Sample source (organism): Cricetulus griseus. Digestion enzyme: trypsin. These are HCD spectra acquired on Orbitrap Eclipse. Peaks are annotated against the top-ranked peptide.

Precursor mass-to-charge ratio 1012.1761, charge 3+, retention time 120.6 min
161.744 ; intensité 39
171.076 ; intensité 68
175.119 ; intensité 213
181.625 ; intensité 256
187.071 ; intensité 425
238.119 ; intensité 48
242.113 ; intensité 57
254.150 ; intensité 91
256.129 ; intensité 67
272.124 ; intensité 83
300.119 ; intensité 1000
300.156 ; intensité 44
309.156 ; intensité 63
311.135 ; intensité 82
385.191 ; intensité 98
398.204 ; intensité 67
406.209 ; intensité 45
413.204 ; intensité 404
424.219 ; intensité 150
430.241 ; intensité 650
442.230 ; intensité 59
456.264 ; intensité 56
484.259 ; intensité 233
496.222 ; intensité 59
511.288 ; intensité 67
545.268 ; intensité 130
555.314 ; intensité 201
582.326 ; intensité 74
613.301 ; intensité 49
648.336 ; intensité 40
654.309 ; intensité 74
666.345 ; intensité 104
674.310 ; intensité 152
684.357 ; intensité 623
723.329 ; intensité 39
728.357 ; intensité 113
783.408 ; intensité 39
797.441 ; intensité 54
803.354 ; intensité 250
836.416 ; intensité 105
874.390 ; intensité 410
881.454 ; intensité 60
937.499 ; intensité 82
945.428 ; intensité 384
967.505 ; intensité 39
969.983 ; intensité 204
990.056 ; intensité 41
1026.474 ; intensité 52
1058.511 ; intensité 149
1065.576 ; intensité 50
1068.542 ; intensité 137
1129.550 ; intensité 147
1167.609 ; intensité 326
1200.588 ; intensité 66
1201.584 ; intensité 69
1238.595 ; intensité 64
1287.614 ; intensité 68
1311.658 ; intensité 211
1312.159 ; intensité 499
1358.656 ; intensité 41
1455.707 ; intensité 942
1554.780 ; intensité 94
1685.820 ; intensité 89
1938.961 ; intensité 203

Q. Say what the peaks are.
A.
- 171.076: b2+
- 175.119: y1+
- 187.071: internal GE
- 238.119: internal PAS-H2O
- 242.113: internal PGS
- 254.150: internal PGV
- 256.129: internal PAS
- 272.124: a3+
- 300.119: b3+
- 300.156: internal GEL
- 385.191: internal PGVM
- 398.204: internal PASAA
- 413.204: b4+
- 430.241: y4+
- 442.230: internal PGSSL
- 484.259: internal PGVMV
- 511.288: internal PASAAL
- 545.268: y5+
- 555.314: internal PGSSLL
- 654.309: b7+
- 674.310: y6+
- 723.329: b8-H2O+
- 728.357: y15++
- 803.354: y7+
- 836.416: b9-H2O+
- 874.390: y8+
- 945.428: y9+
- 967.505: b10+
- 969.983: y20++
- 1058.511: y10+
- 1129.550: y11+
- 1200.588: y12+
- 1201.584: y12+ isotope
- 1287.614: y13+
- 1311.658: y27++
- 1312.159: y27++ isotope
- 1358.656: y14+
- 1455.707: y15+
- 1554.780: y16+
- 1685.820: y17+
- 1938.961: y20+

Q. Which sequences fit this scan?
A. [+42.0106]-AGELPGSSLLEPGVMVPASAALAAEEDPASR
Match confidence: 0.99